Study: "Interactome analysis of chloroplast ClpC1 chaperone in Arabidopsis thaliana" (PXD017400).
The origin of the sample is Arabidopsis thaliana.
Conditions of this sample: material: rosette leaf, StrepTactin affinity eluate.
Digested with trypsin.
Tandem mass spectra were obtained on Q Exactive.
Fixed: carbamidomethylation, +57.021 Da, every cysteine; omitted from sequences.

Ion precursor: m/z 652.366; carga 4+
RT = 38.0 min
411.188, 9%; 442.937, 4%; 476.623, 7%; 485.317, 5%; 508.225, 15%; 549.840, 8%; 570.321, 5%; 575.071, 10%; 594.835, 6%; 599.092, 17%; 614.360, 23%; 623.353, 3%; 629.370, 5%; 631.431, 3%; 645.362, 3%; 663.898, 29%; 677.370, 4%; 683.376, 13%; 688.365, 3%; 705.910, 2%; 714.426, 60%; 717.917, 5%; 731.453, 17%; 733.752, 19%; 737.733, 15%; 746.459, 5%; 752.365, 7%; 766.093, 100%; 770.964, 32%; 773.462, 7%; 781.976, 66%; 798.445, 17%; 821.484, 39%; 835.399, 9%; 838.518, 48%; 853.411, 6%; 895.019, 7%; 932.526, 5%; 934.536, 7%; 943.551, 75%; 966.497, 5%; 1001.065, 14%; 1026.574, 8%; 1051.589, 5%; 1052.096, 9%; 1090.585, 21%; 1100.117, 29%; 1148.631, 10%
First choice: AAAPPPTDPFTLTVEEKLNVALRR
Probability correct: 0.99
PTMs: none | Chemical formula: C117H192N32O35 | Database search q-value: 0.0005 | Stretches of unproven order: K17-R24
What each peak is:
* 485.317 = y8^2
* 549.840 = y9^2
* 614.360 = y10^2
* 663.898 = y11^2
* 442.937 = y11^3
* 714.426 = y12^2
* 476.623 = y12^3
* 770.964 = y13^2
* 821.484 = y14^2
* 895.019 = y15^2
* 943.551 = y16^2
* 629.370 = y16^3
* 1001.065 = y17^2
* 1051.589 = y18^2
* 1100.117 = y19^2
* 733.752 = y19^3
* 1148.631 = y20^2
* 766.093 = y20^3
* 798.445 = y21^3
* 705.910 = y12-17^2
* 934.536 = y16-18^2
* 411.188 = int PPTD
* 1052.096 = y18^2 M+1